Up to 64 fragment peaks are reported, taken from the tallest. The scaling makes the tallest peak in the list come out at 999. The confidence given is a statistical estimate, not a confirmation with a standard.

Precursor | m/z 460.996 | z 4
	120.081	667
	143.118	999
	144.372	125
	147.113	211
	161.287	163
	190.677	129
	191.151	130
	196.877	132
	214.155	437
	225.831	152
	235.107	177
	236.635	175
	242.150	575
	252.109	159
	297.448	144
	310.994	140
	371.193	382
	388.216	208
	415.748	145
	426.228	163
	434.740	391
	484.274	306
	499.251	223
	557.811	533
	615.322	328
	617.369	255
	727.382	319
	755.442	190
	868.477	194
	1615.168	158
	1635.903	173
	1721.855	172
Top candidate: [+57.0215]-IAEQLDFVNHNVRTK (75%); else another sequence or form (25%)
Matched peaks: 120.081 is Imm-F; 143.118 is a1; 147.113 is y1; 214.155 is a2; 242.150 is b2; 252.109 is NH internal; 371.193 is b3; 426.228 is y7-NH3^2+; 434.740 is y7^2+; 484.274 is y8^2+; 499.251 is b4; 557.811 is y9^2+; 615.322 is y10^2+; 617.369 is y5; 727.382 is y12-NH3^2+; 868.477 is y7

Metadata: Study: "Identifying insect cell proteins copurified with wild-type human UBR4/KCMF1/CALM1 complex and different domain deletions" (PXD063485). The sample comes from Trichoplusia ni. The peptides result from digestion with trypsin. Acquisition: HCD on Orbitrap Exploris 480.